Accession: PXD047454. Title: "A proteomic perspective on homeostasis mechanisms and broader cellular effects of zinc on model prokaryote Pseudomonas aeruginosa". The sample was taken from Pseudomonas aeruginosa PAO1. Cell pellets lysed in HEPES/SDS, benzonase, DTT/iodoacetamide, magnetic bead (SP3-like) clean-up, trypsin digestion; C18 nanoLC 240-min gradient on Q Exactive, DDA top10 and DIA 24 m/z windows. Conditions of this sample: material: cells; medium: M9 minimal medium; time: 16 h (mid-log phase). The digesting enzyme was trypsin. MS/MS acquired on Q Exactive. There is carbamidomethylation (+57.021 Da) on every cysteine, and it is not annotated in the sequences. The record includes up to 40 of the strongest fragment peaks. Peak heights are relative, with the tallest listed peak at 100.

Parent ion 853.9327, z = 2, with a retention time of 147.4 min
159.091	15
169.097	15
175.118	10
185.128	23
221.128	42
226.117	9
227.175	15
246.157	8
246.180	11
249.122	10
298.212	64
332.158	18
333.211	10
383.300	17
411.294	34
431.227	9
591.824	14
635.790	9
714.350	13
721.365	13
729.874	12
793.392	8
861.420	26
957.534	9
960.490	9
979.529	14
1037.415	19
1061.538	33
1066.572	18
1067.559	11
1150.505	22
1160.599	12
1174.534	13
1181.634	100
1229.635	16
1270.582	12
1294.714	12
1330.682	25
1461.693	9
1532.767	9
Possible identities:
  TFQTYSPIVDSLSVK with a sodium ion in place of a proton (+21.982 Da); the site is not settled | fairly high, 90%
Protein: Large ribosomal subunit protein bL19 (rplS, Q9HXQ2)
Residues: 74-88
Observed mass: 1705.851 Da
Fragment ions:
mz,ion
246.180,y2
333.211,y3
1066.572,y10
1229.635,y11
1330.682,y12
729.874,y13^2
249.122,b2
1174.534,b10
1461.693,b13
721.365,y13-17^2
221.128,a2